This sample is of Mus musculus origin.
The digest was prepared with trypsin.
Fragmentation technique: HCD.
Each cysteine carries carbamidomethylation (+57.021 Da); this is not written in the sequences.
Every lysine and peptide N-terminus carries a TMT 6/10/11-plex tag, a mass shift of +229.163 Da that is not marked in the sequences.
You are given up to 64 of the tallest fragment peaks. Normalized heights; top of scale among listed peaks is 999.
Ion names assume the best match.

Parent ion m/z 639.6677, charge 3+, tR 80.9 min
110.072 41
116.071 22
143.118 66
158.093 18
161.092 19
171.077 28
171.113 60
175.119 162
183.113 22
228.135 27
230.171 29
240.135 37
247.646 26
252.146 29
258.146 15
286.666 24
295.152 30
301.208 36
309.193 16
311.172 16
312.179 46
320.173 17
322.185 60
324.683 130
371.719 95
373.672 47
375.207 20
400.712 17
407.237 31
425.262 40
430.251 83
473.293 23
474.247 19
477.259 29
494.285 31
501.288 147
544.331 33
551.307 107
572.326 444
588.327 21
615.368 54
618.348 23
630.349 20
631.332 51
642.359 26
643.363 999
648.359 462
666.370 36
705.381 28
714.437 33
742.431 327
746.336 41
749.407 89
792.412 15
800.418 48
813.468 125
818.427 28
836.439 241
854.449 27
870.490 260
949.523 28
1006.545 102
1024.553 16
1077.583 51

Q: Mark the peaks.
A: {"y1": 175.119, "y2": 312.179, "y3": 425.262, "y6": 746.336, "y6++": 373.672, "b1": 301.208, "b2": 430.251, "b3": 501.288, "b4": 572.326, "b5": 643.363, "b6": 742.431, "b7": 813.468, "b8": 870.490, "y1-NH3": 158.093, "y2-NH3": 295.152, "y4-H3PO4": 494.285, "y4-H3PO4++": 247.646, "y5-H3PO4": 551.307, "y6-H3PO4": 648.359, "y6-H3PO4++": 324.683, "y7-H3PO4": 749.407, "y7-H3PO4++": 375.207, "y8-H3PO4": 836.439, "y9-H3PO4": 949.523, "y10-H3PO4": 1006.545, "y11-H3PO4": 1077.583, "a3": 473.293, "a4": 544.331, "a5": 615.368, "a6": 714.437, "internal-AV-CO": 143.118, "internal-AV": 171.113, "internal-VAG": 228.135, "internal-GLS-H2O": 240.135, "internal-GLS": 258.146, "immonium H": 110.072, "tag ion": 230.171}

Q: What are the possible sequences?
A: AEAAAVAGLSTPGS[Phospho]LHR (prob. 99%)